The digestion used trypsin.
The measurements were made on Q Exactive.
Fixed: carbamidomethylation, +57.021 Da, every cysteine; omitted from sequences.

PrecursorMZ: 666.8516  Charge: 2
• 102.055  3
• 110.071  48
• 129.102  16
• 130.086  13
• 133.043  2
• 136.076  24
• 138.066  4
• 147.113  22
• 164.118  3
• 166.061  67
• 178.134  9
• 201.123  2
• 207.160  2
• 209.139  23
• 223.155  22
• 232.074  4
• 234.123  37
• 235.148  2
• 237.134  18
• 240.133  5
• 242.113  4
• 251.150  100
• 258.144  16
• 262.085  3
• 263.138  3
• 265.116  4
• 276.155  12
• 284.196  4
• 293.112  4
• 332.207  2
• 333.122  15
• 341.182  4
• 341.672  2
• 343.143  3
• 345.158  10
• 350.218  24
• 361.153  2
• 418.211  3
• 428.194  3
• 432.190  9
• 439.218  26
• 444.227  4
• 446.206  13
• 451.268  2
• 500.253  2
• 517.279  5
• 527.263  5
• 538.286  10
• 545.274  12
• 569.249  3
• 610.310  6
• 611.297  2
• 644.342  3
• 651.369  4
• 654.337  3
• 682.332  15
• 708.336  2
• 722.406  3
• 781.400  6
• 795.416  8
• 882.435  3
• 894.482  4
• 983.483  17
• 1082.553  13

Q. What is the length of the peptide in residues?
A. The peptide is 11 residues long.

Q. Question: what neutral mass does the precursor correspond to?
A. Multiplying (m/z − 1.00728) by 2 gives a neutral mass of 1331.689 Da.

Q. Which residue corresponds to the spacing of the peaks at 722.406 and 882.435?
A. The gap amounts to 160.029; the matching residue is cysteine (C) with carbamidomethylation at residue mass 160.031.

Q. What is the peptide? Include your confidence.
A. IHVTCALVYEK, 99%

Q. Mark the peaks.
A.
251.150,b2
110.071,Imm-H
439.218,y3
350.218,b3
136.076,Imm-Y
209.139,int HV-CO
223.155,a2
147.113,y1
237.134,int HV
983.483,y8
129.102,y1-H2O
258.144,y2-H2O
682.332,b6
333.122,int TCA
446.206,int TCAL
130.086,y1-NH3
1082.553,y9
276.155,y2
538.286,y4
345.158,int CAL
432.190,int VTCA
795.416,b7
610.310,y10++
293.112,int YE
894.482,b8
444.227,int CALV
265.116,int YE-CO
232.074,int CA
651.369,y5
284.196,int ALV
262.085,int TC
882.435,y7
102.055,Imm-E
263.138,int VY
343.143,int VTC-H2O
654.337,a6
722.406,y6
361.153,int VTC
332.207,b3-H2O
611.297,b5
201.123,int VT
341.672,b6++
451.268,b4
133.043,Imm-C(cam)

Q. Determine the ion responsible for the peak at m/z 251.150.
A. The m/z 251.150 peak is b2, meaning the first 2 residues (IH), charge 1+.